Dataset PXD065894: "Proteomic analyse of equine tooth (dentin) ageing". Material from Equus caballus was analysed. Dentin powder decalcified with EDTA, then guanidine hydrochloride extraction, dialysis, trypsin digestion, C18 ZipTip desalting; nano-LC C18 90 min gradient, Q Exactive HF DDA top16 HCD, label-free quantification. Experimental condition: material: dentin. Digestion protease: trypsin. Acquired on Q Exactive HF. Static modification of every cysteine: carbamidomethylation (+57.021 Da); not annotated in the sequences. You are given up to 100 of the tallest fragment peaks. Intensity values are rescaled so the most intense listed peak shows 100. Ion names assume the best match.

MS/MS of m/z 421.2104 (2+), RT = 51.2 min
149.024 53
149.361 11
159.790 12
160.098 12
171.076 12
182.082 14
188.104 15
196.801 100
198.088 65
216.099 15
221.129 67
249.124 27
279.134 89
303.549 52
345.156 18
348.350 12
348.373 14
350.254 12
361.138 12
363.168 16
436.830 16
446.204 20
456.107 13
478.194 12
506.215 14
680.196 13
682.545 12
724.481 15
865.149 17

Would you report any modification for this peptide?
No, none.

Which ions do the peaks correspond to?
182.08 y1+ | 221.13 a2+ | 249.12 b2+ | 279.13 y2+ | 345.16 b3-H2O+ | 363.17 b3+ | 446.20 b4-H2O+

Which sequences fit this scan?
TFNTVPY, 95%